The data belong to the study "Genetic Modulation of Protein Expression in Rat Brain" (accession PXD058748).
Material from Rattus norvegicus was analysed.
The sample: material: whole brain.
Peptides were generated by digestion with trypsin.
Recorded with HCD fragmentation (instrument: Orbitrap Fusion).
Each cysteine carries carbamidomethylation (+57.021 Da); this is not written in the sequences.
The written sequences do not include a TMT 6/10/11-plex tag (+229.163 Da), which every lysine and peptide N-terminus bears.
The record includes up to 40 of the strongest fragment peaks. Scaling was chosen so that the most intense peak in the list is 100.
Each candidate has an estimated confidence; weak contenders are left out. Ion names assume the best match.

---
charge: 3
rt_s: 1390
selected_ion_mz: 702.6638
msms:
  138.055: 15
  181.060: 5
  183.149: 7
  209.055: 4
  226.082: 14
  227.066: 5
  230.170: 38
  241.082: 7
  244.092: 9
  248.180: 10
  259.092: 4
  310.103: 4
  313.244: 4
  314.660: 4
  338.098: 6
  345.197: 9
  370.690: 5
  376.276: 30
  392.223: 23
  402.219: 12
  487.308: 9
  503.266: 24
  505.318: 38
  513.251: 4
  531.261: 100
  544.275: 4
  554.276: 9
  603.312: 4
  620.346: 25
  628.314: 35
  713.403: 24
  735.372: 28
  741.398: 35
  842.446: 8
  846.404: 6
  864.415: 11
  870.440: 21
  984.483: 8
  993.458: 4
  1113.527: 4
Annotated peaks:
376.276	y1 +K
505.318	y2 +E
620.346	y3 +D
735.372	y4 +D
864.415	y5 +E
993.458	y6 +E
345.197	b1 +D
402.219	b2 +G
531.261	b3 +E
628.314	b4 +P
741.398	b5 +I
870.440	b6 +E
984.483	b7 +N
1113.527	b8 +E
487.308	y2-H2O
846.404	y5-H2O
513.251	b3-H2O
503.266	a3
713.403	a5
842.446	a6
226.082	int. EN-H2O
241.082	int. EE-H2O
244.092	int. EN
259.092	int. EE
230.170	tag ion
Proposed peptide: DGEPIENEEEDDEK (confidence 0.99)
Explained intensity: 82% | Backbone bonds with an ion: 13 of 13 | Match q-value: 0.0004 | From protein: Neural cell adhesion molecule 1 (Ncam1, P13596) | Protein positions: 250-263 | Precursor neutral mass: 2104.970 Da